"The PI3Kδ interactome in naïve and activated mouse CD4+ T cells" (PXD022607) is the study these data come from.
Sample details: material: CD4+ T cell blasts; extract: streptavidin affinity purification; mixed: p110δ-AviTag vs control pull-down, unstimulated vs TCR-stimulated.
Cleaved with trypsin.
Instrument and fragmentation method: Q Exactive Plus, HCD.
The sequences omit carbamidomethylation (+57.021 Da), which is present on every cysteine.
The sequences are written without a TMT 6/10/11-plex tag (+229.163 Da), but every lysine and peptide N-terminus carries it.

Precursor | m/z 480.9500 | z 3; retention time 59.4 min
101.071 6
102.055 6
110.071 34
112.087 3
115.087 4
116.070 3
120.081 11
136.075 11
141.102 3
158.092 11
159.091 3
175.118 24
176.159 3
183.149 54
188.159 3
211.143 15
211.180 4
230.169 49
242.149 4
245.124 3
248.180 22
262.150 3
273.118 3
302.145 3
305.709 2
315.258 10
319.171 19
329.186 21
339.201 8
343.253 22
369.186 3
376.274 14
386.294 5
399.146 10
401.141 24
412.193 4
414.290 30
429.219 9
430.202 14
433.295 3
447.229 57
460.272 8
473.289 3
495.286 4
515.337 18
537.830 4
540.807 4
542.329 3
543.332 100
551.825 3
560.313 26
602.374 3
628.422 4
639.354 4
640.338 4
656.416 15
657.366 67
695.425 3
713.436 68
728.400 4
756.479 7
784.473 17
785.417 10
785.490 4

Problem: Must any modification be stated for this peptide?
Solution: No reportable modification.

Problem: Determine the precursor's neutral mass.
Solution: Using (m/z − 1.00728) × 3, the mass is 1439.828 Da.

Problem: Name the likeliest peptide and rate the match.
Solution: LAEIGAPIQGSR 0.99

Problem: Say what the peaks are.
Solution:
y1 175.12
y2 262.15
y3 319.17
y4 447.23
y5 560.31
y6 657.37
y6(2+) 329.19
y7 728.40
y8 785.42
b1 343.25
b2 414.29
b3 543.33
b4 656.42
b5 713.44
b6 784.47
y1-NH3 158.09
y2-NH3 245.12
y3-NH3 302.15
y4-H2O 429.22
y4-NH3 430.20
y6-H2O 639.35
y6-NH3 640.34
b5-H2O 695.43
a1 315.26
a2 386.29
a3 515.34
a4 628.42
a6 756.48
int PI-CO 183.15
int PI 211.14
int IQ 242.15
int QGS 273.12
int PIQ 339.20
immonium Q 101.07
immonium E 102.06
immonium R-NH3 112.09
tag ion 230.17

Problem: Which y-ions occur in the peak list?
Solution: y1, y2, y3, y4, y5, y6, y7 and y8.

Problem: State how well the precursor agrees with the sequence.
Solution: Since the calculated m/z is 480.9506, the error works out to -1.2 ppm.

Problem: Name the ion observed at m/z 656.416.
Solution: m/z 656.416: b4, the first 4 residues (LAEI), charge 1+.

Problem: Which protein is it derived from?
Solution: Splicing factor 3B subunit 2 (Sf3b2, Q3UJB0), residues 36 to 47.